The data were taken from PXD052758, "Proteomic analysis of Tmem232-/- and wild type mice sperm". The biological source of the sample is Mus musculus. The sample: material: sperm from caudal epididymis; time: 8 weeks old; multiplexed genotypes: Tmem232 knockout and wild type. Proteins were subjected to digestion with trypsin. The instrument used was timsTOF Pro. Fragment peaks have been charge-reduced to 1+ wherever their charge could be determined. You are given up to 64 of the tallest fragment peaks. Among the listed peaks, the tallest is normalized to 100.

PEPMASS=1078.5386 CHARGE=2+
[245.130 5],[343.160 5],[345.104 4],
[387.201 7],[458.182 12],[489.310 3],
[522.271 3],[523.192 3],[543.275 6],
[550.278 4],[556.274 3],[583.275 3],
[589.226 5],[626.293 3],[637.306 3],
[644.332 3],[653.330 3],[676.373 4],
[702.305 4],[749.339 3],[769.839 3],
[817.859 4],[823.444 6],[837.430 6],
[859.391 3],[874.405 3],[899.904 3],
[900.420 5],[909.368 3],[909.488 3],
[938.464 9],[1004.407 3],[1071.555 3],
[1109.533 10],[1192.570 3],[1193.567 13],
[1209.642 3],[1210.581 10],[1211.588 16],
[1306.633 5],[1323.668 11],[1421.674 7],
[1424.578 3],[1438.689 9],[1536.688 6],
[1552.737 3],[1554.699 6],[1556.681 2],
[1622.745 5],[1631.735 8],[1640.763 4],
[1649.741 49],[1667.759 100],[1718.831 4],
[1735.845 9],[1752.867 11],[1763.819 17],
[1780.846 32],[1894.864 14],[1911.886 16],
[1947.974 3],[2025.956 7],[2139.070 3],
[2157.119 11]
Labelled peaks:
ion	m/z
b3	387.20
a4	522.27
b4	550.28
y6	637.31
y8	837.43
y16-NH3	1752.87
y17-H2O	1911.89
y18-NH3	2025.96
Leading candidate: IIC[+57.0215]YLDLEDIASLSQTSSK, 60%